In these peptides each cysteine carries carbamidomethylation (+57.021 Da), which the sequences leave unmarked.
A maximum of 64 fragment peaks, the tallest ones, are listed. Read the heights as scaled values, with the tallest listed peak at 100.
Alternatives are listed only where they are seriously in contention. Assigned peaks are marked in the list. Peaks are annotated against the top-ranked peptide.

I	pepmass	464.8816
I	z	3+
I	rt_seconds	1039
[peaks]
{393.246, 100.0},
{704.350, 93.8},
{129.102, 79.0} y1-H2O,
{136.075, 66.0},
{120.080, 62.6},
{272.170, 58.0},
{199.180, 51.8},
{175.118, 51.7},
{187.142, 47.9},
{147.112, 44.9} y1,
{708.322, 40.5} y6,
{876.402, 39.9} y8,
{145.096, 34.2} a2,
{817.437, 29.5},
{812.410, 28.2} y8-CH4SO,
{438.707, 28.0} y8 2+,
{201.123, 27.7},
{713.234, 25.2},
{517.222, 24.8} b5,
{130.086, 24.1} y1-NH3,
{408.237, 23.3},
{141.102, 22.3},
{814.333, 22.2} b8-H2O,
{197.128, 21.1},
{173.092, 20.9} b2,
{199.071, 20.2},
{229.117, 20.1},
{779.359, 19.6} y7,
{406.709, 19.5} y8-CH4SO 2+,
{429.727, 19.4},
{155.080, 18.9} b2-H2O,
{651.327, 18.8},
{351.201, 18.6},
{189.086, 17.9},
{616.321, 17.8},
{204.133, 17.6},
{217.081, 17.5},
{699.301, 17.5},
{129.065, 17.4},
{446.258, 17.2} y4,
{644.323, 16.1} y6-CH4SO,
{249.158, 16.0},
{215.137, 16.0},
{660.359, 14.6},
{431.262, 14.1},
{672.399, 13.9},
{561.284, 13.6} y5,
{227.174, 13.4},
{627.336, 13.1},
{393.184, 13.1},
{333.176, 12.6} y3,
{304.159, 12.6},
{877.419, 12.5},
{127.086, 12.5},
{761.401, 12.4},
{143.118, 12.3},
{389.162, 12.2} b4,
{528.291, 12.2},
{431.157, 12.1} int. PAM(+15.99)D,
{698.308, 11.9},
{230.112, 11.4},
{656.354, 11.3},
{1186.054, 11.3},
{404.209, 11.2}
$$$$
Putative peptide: ATDTQPAM(+15.99)DLGEK, 99%
Formula: C56H93N15O24S
Precursor mass error: -0.6 ppm
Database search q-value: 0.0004
Taxon: Caenorhabditis elegans
Neutral mass: 1391.623 Da

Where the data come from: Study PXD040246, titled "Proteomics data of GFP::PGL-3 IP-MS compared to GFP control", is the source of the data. Material from Caenorhabditis elegans was analysed. Recorded for this sample: material: embryos; treatment: heat stress (26 °C); extract: GFP-Trap immunoprecipitation. Proteolytic enzyme: trypsin. For these measurements the instrument was Orbitrap Exploris 480 and fragmentation was done by HCD.